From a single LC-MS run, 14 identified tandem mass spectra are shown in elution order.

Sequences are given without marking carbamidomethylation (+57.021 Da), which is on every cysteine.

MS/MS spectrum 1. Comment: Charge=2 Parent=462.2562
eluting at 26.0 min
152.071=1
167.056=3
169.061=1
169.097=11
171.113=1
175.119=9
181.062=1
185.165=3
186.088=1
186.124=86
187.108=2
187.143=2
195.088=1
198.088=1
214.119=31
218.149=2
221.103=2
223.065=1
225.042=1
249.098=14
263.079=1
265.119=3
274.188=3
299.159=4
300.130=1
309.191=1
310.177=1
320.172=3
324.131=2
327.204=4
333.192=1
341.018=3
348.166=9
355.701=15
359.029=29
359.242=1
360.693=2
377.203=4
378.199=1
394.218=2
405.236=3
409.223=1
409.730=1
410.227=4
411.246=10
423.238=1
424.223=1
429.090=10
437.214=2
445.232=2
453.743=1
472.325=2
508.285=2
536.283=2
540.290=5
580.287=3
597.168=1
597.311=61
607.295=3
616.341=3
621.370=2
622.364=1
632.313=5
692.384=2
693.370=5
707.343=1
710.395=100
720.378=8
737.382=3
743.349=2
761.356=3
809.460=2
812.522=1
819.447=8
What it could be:
  NVLGEHVR (very strong)
Peak assignments: 171.113 -> LG internal, 175.119 -> y1+, 186.124 -> a2+, 214.119 -> b2+, 274.188 -> y2+, 299.159 -> y5++, 309.191 -> b3-H2O+, 310.177 -> b3-NH3+, 324.131 -> GEH internal, 327.204 -> b3+, 355.701 -> y6++, 394.218 -> y3-NH3+, 405.236 -> y7++, 411.246 -> y3+, 437.214 -> LGEH internal, 453.743 -> parent-NH3++, 540.290 -> y4+, 580.287 -> y5-NH3+, 597.311 -> y5+, 632.313 -> b6-H2O+, 692.384 -> y6-H2O+, 693.370 -> y6-NH3+, 710.395 -> y6+, 809.460 -> y7+

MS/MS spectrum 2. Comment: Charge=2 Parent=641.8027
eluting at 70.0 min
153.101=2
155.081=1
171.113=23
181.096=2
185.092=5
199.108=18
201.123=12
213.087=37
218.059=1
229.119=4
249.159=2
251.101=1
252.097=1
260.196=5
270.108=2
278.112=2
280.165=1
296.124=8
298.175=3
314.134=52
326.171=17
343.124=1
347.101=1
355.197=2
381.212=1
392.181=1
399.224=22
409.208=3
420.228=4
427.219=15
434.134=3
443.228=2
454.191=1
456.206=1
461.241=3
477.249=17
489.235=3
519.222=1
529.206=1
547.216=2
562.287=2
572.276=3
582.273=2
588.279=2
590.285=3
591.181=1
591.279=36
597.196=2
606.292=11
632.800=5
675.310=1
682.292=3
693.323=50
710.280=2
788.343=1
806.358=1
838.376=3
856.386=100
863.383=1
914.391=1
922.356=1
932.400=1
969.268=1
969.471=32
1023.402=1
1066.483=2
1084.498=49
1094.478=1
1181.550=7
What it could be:
  TPDIYSEGCIK (very strong)
Peak assignments: 171.113 -> a2+, 181.096 -> b2-H2O+, 185.092 -> PD-CO internal, 199.108 -> b2+, 201.123 -> DI-CO internal, 213.087 -> PD internal, 218.059 -> GC internal, 229.119 -> DI internal, 251.101 -> YS internal, 260.196 -> y2+, 296.124 -> b3-H2O+, 314.134 -> b3+, 326.171 -> PDI internal, 347.101 -> EGC internal, 392.181 -> DIY internal, 399.224 -> a4+, 409.208 -> b4-H2O+, 420.228 -> y3+, 427.219 -> b4+, 434.134 -> SEGC internal, 477.249 -> y4+, 489.235 -> PDIY internal, 562.287 -> a5+, 572.276 -> b5-H2O+, 582.273 -> y10-H2O++, 588.279 -> y5-H2O+, 590.285 -> b5+, 591.279 -> y10++, 606.292 -> y5+, 632.800 -> parent-H2O++, 675.310 -> y6-H2O+, 693.323 -> y6+, 788.343 -> b7-H2O+, 806.358 -> b7+, 838.376 -> y7-H2O+, 856.386 -> y7+, 863.383 -> b8+, 969.471 -> y8+, 1023.402 -> b9+, 1066.483 -> y9-H2O+, 1084.498 -> y9+, 1181.550 -> y10+

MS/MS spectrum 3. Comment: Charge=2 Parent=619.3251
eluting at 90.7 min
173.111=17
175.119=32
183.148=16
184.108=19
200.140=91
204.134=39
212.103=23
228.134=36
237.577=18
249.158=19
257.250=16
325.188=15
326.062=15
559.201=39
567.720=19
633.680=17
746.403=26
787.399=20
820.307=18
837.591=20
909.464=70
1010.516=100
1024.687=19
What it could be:
  NLTYTVEELR (strong)
Peak assignments: 175.119 -> y1+, 200.140 -> a2+, 228.134 -> b2+, 746.403 -> y6+, 909.464 -> y7+, 1010.516 -> y8+

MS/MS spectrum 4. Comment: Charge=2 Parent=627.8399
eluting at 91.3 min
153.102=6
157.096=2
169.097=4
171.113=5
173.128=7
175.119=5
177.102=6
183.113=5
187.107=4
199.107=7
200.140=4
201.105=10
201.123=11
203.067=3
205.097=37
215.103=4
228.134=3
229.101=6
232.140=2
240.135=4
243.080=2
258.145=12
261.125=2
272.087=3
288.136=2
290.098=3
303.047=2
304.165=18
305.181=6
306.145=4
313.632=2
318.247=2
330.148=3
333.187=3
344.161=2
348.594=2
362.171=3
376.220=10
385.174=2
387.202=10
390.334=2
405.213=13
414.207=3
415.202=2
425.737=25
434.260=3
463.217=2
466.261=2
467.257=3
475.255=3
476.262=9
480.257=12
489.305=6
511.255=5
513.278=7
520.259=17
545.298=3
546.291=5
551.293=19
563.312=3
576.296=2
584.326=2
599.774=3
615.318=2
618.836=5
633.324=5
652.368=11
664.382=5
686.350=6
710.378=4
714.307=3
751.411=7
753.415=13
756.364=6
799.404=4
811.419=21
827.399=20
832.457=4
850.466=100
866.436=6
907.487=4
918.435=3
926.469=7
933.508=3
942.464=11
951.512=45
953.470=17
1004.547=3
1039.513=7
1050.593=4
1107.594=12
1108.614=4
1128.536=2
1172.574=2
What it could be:
  FGVTPTYLASAK (very strong)
Peak assignments: 157.096 -> GV internal, 171.113 -> TP-CO internal, 177.102 -> a2+, 199.107 -> TP internal, 200.140 -> y2-H2O+, 201.123 -> y2-NH3+, 205.097 -> b2+, 240.135 -> GVT-H2O internal, 258.145 -> GVT internal, 304.165 -> b3+, 305.181 -> y3+, 344.161 -> PTY-H2O internal, 362.171 -> PTY internal, 376.220 -> y4+, 387.202 -> b4-H2O+, 405.213 -> b4+, 425.737 -> y8++, 463.217 -> TPTY internal, 467.257 -> y9-H2O++, 475.255 -> PTYL internal, 476.262 -> y9++, 489.305 -> y5+, 545.298 -> y11-H2O++, 546.291 -> PTYLA internal, 618.836 -> parent-H2O++, 633.324 -> PTYLAS internal, 652.368 -> y6+, 753.415 -> y7+, 832.457 -> y8-H2O+, 850.466 -> y8+, 933.508 -> y9-H2O+, 951.512 -> y9+, 1050.593 -> y10+, 1107.594 -> y11+

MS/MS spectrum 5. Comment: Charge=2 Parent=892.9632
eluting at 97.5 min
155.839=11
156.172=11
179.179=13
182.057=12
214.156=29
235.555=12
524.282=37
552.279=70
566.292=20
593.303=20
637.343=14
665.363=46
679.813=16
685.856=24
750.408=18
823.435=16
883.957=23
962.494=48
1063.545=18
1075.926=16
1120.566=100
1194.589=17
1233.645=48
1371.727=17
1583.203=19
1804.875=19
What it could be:
  TLAEHIGTPDIASGFQK (very strong)
Peak assignments: 524.282 -> a5+, 552.279 -> b5+, 566.292 -> y5+, 665.363 -> b6+, 685.856 -> y13++, 750.408 -> y7+, 823.435 -> b8+, 883.957 -> parent-H2O++, 962.494 -> y9+, 1063.545 -> y10+, 1120.566 -> y11+, 1233.645 -> y12+

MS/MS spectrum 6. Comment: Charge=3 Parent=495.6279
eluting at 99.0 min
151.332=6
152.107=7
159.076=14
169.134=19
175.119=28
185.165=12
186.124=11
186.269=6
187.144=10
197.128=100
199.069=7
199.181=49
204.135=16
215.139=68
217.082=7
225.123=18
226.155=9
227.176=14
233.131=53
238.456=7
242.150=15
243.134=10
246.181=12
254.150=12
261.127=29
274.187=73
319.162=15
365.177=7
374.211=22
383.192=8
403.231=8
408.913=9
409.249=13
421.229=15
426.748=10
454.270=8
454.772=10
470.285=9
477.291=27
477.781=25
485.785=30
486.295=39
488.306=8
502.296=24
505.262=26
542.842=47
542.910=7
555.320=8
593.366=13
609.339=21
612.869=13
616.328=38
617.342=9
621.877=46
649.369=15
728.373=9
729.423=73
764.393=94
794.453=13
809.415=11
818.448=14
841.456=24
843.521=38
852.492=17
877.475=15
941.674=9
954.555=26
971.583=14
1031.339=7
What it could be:
  EIGTIQNIKELVK (very strong)
Peak assignments: 215.139 -> a2+, 225.123 -> b2-H2O+, 243.134 -> b2+, 246.181 -> y2+, 383.192 -> b4-H2O+, 477.291 -> y8-H2O++, 477.781 -> y8-NH3++, 486.295 -> y8++, 488.306 -> y4+, 542.842 -> y9++, 593.366 -> y10++, 612.869 -> y11-H2O++, 621.877 -> y11++, 843.521 -> y7+, 954.555 -> y8-NH3+, 971.583 -> y8+
Likely co-fragmented peptide: LIDFVVER/2 at m/z 495.78, with 175.119 -> y1+, 227.176 -> b2+, 403.231 -> y3+, 502.296 -> y4+, 649.369 -> y5+, 764.393 -> y6+, 877.475 -> y7+

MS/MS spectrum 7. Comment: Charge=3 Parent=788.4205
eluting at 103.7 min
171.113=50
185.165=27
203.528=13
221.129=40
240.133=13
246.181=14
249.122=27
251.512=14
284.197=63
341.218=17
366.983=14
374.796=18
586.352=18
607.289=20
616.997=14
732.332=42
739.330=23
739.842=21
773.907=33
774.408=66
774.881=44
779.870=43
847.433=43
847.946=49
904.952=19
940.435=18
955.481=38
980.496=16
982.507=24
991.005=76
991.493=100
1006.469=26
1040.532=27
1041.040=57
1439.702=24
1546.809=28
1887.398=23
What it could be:
  VAIVATDFPEEKFQVGEKEVK (strong)
Peak assignments: 171.113 -> b2+, 246.181 -> y2+, 284.197 -> b3+, 773.907 -> y13++, 904.952 -> y15++, 955.481 -> y16++, 991.005 -> y17++, 1040.532 -> y18++, 1041.040 -> y18++ isotope, 1546.809 -> y13+

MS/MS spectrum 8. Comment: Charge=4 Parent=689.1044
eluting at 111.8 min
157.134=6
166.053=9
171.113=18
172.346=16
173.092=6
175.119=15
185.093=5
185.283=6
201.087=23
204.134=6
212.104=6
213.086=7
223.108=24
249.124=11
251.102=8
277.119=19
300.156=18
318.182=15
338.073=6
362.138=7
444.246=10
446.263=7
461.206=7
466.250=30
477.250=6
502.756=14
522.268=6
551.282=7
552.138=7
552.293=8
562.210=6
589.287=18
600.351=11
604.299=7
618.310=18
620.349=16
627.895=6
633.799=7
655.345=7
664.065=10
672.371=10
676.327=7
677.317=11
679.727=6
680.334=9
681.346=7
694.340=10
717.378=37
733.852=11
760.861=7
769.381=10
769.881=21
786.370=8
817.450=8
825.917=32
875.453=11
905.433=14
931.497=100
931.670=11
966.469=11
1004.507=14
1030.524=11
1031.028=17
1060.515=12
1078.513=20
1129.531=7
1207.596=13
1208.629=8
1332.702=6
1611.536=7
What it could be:
  SYSEKVPNVVIALSHYSTTHTTYR (very strong)
Peak assignments: 175.119 -> y1+, 223.108 -> a2+, 251.102 -> b2+, 444.246 -> SEKV internal, 502.756 -> b9++, 522.268 -> y4-H2O+, 552.293 -> b10++, 633.799 -> y10++, 676.327 -> b6-H2O+, 677.317 -> y11++, 694.340 -> b6+, 733.852 -> y12++, 760.861 -> y13-NH3++, 769.381 -> y13++, 825.917 -> y14++, 875.453 -> y15++, 905.433 -> b8+, 966.469 -> y8+, 1004.507 -> b9+, 1030.524 -> y18++, 1031.028 -> y18++ isotope, 1129.531 -> y9+, 1208.629 -> b22++

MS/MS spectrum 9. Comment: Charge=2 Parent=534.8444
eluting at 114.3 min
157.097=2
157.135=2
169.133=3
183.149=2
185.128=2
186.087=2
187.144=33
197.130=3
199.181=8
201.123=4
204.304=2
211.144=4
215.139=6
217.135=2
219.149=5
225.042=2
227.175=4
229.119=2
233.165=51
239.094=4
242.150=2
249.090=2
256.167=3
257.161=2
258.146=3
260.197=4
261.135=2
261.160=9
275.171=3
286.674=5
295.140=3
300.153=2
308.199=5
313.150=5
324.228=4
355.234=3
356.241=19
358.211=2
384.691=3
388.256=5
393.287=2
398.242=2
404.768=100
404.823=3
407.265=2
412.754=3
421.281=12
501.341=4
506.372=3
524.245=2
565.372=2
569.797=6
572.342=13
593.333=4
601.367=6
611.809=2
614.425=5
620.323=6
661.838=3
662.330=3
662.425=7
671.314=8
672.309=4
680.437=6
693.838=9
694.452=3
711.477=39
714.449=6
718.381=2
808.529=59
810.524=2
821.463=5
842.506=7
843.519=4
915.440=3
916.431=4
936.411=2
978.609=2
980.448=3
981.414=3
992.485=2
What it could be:
  FLPPLIIQK (very strong)
Peak assignments: 183.149 -> LP-CO internal, 199.181 -> LI-CO internal, 211.144 -> LP internal, 227.175 -> LI internal, 233.165 -> a2+, 242.150 -> IQ internal, 257.161 -> y2-H2O+, 258.146 -> y2-NH3+, 261.160 -> b2+, 275.171 -> y2+, 308.199 -> LPP internal, 324.228 -> PLI internal, 355.234 -> IIQ internal, 356.241 -> y6++, 358.211 -> b3+, 388.256 -> y3+, 404.768 -> y7++, 421.281 -> LPPL internal, 501.341 -> y4+, 565.372 -> PLIIQ internal, 614.425 -> y5+, 662.425 -> PPLIIQ internal, 694.452 -> y6-NH3+, 711.477 -> y6+, 808.529 -> y7+
Likely co-fragmented peptide: EVHTGFPFIPGSAIK/3 at m/z 533.96, with 229.119 -> b2+, 260.197 -> y2+, 524.245 -> b5+, 572.342 -> y6+, 671.314 -> b6+, 915.440 -> b8+

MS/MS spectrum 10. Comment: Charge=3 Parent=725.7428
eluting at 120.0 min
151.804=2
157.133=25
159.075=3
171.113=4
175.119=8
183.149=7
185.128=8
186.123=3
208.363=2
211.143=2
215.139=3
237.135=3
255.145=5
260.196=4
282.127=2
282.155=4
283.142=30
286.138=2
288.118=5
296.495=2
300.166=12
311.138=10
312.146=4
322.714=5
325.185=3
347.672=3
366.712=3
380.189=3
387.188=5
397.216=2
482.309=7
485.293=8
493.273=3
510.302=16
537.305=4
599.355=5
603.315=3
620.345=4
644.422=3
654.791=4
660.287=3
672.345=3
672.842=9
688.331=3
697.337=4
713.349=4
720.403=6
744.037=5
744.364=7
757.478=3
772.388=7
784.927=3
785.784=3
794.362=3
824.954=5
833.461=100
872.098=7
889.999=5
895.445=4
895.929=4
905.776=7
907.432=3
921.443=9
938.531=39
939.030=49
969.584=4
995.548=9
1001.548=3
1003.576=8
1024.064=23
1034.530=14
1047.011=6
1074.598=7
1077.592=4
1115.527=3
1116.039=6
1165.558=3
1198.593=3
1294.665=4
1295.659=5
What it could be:
  KGNPIPIEEVEPVESILRR (very strong)
Peak assignments: 175.119 -> y1+, 183.149 -> PI-CO internal, 186.123 -> b2+, 211.143 -> PI internal, 282.155 -> b3-H2O+, 283.142 -> b3-NH3+, 300.166 -> b3+, 322.714 -> y5++, 325.185 -> NPI internal, 380.189 -> b4-NH3+, 397.216 -> b4+, 482.309 -> a5+, 485.293 -> y8++, 493.273 -> b5-NH3+, 510.302 -> b5+, 599.355 -> y10++, 644.422 -> y5+, 697.337 -> PIEEVE internal, 784.927 -> y13++, 824.954 -> y14-NH3++, 833.461 -> y14++, 889.999 -> y15++, 938.531 -> y16++, 939.030 -> y16++ isotope, 969.584 -> y8+, 995.548 -> y17++, 1024.064 -> y18++, 1077.592 -> b10+

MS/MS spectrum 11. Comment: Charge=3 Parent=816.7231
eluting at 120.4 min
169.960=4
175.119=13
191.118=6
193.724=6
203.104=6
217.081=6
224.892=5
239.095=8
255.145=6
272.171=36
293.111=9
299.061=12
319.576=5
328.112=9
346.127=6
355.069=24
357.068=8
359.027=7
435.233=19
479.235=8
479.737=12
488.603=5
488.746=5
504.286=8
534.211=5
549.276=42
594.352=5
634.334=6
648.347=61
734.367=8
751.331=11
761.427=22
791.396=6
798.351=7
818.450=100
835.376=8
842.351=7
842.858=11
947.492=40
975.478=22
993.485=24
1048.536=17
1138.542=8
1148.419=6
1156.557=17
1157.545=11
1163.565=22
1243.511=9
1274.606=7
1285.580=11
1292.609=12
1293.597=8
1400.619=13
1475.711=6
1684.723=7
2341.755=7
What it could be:
  KFLDETGTTYEDTEGLVNYPR (very strong)
Peak assignments: 175.119 -> y1+, 203.104 -> TT internal, 217.081 -> DT internal, 255.145 -> y2-NH3+, 272.171 -> y2+, 293.111 -> YE internal, 435.233 -> y3+, 504.286 -> b4+, 549.276 -> y4+, 648.347 -> y5+, 734.367 -> b6+, 751.331 -> b13++, 761.427 -> y6+, 791.396 -> b7+, 818.450 -> y7+, 947.492 -> y8+, 975.478 -> b9-H2O+, 993.485 -> b9+, 1048.536 -> y9+, 1138.542 -> b10-H2O+, 1156.557 -> b10+, 1163.565 -> y10+, 1274.606 -> y11-H2O+, 1285.580 -> b11+, 1292.609 -> y11+, 1400.619 -> b12+

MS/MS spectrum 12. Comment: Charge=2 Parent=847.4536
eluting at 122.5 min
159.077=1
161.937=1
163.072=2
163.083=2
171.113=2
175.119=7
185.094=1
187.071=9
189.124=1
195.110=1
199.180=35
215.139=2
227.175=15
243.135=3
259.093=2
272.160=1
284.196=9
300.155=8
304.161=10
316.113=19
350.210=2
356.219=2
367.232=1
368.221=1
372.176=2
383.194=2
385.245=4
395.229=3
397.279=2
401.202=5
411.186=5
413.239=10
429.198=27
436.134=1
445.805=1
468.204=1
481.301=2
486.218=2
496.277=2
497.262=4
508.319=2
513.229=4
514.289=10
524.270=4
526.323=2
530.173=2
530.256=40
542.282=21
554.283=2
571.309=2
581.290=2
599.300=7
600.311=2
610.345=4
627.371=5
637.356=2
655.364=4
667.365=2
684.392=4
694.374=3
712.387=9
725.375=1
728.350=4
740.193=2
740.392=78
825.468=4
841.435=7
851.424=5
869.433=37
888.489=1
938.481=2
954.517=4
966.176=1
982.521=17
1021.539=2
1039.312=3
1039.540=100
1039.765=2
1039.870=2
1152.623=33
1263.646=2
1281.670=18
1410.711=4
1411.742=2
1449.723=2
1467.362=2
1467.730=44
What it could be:
  IIGEEIGLEPIPEER (very strong)
Peak assignments: 159.077 -> GE-CO internal, 171.113 -> IG internal, 175.119 -> y1+, 187.071 -> GE internal, 199.180 -> a2+, 215.139 -> EI-CO internal, 227.175 -> b2+, 243.135 -> EI internal, 259.093 -> EE internal, 284.196 -> b3+, 300.155 -> IGE internal, 304.161 -> y2+, 316.113 -> GEE internal, 372.176 -> EEI internal, 385.245 -> a4+, 395.229 -> b4-H2O+, 413.239 -> b4+, 429.198 -> IGEE internal, 513.229 -> y4-NH3+, 514.289 -> a5+, 524.270 -> b5-H2O+, 530.256 -> y4+, 542.282 -> b5+, 627.371 -> a6+, 637.356 -> b6-H2O+, 655.364 -> b6+, 684.392 -> a7+, 694.374 -> b7-H2O+, 712.387 -> b7+, 740.392 -> y6+, 825.468 -> b8+, 851.424 -> y7-H2O+, 869.433 -> y7+, 954.517 -> b9+, 982.521 -> y8+, 1021.539 -> y9-H2O+, 1039.540 -> y9+, 1152.623 -> y10+, 1263.646 -> y11-H2O+, 1281.670 -> y11+, 1410.711 -> y12+, 1449.723 -> y13-H2O+, 1467.730 -> y13+

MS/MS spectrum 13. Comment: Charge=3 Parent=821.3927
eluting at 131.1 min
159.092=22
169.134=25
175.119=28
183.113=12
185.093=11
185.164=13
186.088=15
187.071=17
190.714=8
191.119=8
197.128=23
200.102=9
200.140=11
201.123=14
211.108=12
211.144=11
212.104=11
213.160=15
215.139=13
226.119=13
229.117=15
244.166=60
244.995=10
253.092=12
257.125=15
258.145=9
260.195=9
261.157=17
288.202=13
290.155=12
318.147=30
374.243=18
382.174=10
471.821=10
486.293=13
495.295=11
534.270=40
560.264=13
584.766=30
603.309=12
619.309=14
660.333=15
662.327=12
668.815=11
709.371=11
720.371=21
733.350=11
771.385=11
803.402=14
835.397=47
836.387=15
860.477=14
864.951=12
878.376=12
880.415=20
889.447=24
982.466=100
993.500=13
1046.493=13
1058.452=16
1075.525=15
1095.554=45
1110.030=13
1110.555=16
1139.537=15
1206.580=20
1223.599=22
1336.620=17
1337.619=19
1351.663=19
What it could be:
  M[+15.9949]GISTLNSYQGAQIFDSVCLNK (very strong)
Peak assignments: 257.125 -> QGA internal, 258.145 -> GIS internal, 261.157 -> y2+, 290.155 -> a3+, 318.147 -> b3+, 374.243 -> y3+, 534.270 -> y4+, 603.309 -> y10-H2O++, 619.309 -> b6+, 720.371 -> y6+, 733.350 -> b7+, 835.397 -> y7+, 982.466 -> y8+, 1095.554 -> y9+, 1206.580 -> y10-NH3+, 1223.599 -> y10+, 1351.663 -> y12+

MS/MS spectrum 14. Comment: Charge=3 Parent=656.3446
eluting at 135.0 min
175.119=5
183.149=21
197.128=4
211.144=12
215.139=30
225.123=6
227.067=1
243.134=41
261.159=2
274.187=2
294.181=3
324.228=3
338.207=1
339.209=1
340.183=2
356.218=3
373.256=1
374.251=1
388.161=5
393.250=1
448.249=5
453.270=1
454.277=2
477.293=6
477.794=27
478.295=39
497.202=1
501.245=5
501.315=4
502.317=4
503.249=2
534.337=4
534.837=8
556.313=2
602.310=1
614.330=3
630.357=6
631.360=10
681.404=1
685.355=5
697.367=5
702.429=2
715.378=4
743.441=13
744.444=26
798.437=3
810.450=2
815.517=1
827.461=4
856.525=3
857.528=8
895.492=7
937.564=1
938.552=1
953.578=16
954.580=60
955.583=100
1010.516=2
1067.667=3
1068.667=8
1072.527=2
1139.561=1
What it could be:
  SYHIITIEDPIEYVFK (strong)
Peak assignments: 197.128 -> y3++, 294.181 -> y2+, 388.161 -> b3+, 393.250 -> y3+, 448.249 -> y7++, 501.245 -> b4+, 556.313 -> y4+, 614.330 -> b5+, 685.355 -> y5+, 697.367 -> b6-H2O+, 715.378 -> b6+, 798.437 -> y6+, 810.450 -> b7-H2O+, 895.492 -> y7+, 1010.516 -> y8+, 1072.527 -> b9+, 1139.561 -> y9+
Likely co-fragmented peptide: ELLPILEQVVR/2 at m/z 654.90, with 175.119 -> y1+, 243.134 -> b2+, 274.187 -> y2+, 356.218 -> b3+, 373.256 -> y3+, 453.270 -> b4+, 501.315 -> y4+, 630.357 -> y5+, 743.441 -> y6+, 856.525 -> y7+, 953.578 -> y8+

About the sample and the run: The sample material stems from Aquifex aeolicus. Shotgun proteomic profiling of the chemolithoautotrophic hyperthermophile Aquifex aeolicus grown on hydrogen, thiosulfate and CO2, to check which carbon fixation enzymes (reverse TCA cycle, putative Wood-Ljungdahl-like pathway) are produced. These two runs are duplicate total-protein extracts prepared with the S-Trap method; there is no experimental contrast. Recorded for this sample: strain: VF5; material: cells; medium: SME mineral medium with H2/CO2 and thiosulfate; time: late exponential phase; extract: soluble fraction. Protease: trypsin. Instrument: Q Exactive, HCD.